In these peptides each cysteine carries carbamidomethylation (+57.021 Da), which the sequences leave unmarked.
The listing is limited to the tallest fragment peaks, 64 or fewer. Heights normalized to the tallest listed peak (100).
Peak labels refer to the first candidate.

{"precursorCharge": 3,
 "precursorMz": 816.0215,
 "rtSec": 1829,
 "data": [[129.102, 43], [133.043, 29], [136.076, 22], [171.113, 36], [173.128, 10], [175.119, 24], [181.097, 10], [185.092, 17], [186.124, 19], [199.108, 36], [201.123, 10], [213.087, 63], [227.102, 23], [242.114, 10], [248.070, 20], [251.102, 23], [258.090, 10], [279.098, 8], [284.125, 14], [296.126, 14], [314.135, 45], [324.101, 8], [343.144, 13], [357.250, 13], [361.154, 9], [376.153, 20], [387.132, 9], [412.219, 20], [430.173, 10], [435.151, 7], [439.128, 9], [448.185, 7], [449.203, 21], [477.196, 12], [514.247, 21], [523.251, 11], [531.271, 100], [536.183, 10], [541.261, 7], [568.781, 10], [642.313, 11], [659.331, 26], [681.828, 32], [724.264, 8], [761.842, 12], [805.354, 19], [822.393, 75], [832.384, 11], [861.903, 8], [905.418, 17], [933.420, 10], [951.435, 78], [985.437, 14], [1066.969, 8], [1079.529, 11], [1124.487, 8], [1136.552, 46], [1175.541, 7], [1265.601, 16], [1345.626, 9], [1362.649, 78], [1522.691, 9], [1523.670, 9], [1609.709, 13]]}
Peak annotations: 175.119 [y1]; 531.271 [y4]; 659.331 [y5]; 822.393 [y6]; 951.435 [y7]; 1079.529 [y8]; 1136.552 [y9]; 568.781 [y9^2]; 1265.601 [y10]; 1362.649 [y11]; 681.828 [y11^2]; 1522.691 [y12]; 761.842 [y12^2]; 1609.709 [y13]; 805.354 [y13^2]; 861.903 [y14^2]; 905.418 [y15^2]; 985.437 [y16^2]; 1066.969 [y17^2]; 1124.487 [y18^2]; 199.108 [b2]; 314.135 [b3]; 477.196 [b4]; 724.264 [b6]; 514.247 [y4-NH3]; 933.420 [y7-H2O]; 1345.626 [y11-NH3]; 181.097 [b2-H2O]; 296.126 [b3-H2O]; 171.113 [a2]; 449.203 [a4]; 173.128 [int(SL-CO)]; 185.092 [int(PD-CO)]; 186.124 [int(GK)]; 201.123 [int(SL)]; 213.087 [int(PD)]; 227.102 [int(PE)]; 248.070 [int(CS)]; 251.102 [int(DY-CO)]; 258.090 [int(CP)]; 279.098 [int(DY)]; 284.125 [int(PEG)]; 324.101 [int(YC)]; 343.144 [int(CSL-H2O)]; 361.154 [int(CSL)]; 376.153 [int(PDY)]; 387.132 [int(CPE)]; 412.219 [int(PEGK)]; 439.128 [int(DYC)]; 448.185 [int(CSLS)]; 536.183 [int(PDYC)]; 541.261 [int(PEGKE)]; 133.043 [imm(C(cam))]; 136.076 [imm(Y)]
Candidate: TPDYCSLSCPEGKEYQPCVR (confident)
Modifications: only the fixed ones
Theoretical neutral mass: 2445.0399 Da
Precursor mass error: +1.1 ppm
Intensity explained: 90%
Measured neutral mass: 2445.043 Da
Stretches of unproven order: T1-P2, P17-V19

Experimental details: Sample conditions: run type: standard. Peptide fragmentation: HCD. Source: synthetic peptides.